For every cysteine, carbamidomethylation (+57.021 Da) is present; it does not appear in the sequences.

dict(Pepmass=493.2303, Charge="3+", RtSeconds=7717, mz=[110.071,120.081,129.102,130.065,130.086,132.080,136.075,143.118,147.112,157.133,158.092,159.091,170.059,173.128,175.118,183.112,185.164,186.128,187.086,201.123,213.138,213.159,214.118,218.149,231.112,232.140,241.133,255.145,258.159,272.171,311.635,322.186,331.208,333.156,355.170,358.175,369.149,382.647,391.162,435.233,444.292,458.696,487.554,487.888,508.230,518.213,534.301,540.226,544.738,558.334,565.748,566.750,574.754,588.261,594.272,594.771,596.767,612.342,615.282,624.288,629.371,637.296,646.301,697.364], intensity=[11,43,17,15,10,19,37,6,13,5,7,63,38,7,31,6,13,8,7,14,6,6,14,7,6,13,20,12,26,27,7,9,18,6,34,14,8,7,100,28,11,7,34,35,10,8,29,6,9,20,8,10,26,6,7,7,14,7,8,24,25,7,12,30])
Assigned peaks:
| m/z | ion |
|---|---|
| 159.091 | imm. W |
| 136.075 | imm. Y |
| 487.888 | precursor-NH3+++ isotope |
| 487.554 | precursor-NH3+++ |
| 175.118 | y_1 |
| 697.364 | y_5 |
| 534.301 | y_4 |
| 435.233 | y_3 |
| 272.171 | y_2 |
| 258.159 | a_2 |
| 596.767 | y_10++ |
| 255.145 | y_2-NH3 |
| 646.301 | y_11++ |
| 637.296 | y_11-H2O++ |
| 158.092 | y_1-NH3 |
| 540.226 | y_9++ |
Possible peptides:
* WVLAGTDYVYPR, carrying a calcium ion in place of two protons (+37.947 Da) at an undetermined site | strong, 90%

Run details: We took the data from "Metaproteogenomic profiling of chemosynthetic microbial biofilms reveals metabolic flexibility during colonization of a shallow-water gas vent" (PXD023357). Proteins extracted in Laemmli buffer with DTT, sonication, 95 °C, then urea; SDS-PAGE in-gel tryptic digest; label-free nanoLC-MS/MS on C18 with Q Exactive HF, data-dependent top-20 HCD; X!Tandem search against metagenomes. The sample: organism: microbial mat metagenome (Epsilon- and Gammaproteobacteria); material: filamentous microbial biofilm; setting: shallow-water marine gas vent, about 3 m depth; extract: total protein, Laemmli buffer and urea, in-gel trypsin digest; method: label-free nanoLC-MS/MS, C18, Q Exactive HF, data-dependent acquisition. The sample was digested using trypsin.